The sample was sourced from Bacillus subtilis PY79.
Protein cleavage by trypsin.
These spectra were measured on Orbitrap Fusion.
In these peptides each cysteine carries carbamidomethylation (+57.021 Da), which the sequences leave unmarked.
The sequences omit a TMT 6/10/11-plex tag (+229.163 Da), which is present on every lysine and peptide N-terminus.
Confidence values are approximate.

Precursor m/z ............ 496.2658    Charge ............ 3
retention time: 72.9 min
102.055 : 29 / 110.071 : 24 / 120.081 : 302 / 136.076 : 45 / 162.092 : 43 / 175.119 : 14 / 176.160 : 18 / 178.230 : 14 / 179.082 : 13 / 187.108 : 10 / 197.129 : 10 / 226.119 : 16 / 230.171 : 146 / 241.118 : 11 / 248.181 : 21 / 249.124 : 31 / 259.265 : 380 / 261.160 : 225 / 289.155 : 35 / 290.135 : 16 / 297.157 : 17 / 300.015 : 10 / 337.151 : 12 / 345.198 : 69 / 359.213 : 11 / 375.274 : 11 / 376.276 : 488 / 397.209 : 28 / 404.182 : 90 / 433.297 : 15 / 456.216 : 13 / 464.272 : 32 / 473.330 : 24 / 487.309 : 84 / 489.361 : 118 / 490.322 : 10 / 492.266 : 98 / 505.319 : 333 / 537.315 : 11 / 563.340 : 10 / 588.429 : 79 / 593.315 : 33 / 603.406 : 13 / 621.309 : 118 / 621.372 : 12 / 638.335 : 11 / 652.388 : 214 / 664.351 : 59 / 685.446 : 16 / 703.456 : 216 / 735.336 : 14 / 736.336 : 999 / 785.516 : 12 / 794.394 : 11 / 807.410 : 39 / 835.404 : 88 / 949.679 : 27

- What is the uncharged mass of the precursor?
  It is 1485.776 Da, since (m/z − 1.00728) × 3 gives that value.

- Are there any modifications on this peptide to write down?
  No, there is none to report.

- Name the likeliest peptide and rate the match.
  1. DFEDVFEK	0.99

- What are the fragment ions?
  - 102.055: immonium E
- 120.081: immonium F
- 230.171: whole tag
- 345.198: b1
- 376.276: y1
- 464.272: a2
- 487.309: y2-H2O
- 492.266: b2
- 505.319: y2
- 593.315: a3
- 621.309: b3
- 652.388: y3
- 736.336: b4
- 807.410: a5
- 835.404: b5

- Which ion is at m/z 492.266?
  The ion at m/z 492.266 is b2, corresponding to the first 2 residues (DF), charge 1+.

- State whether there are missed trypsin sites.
  Zero.

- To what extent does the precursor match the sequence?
  The deviation from the calculated m/z of 496.2658 is -0.1 ppm.

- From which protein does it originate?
  Glutamyl-tRNA(Gln) amidotransferase subunit A (gatA, O06491), residues 388 to 395.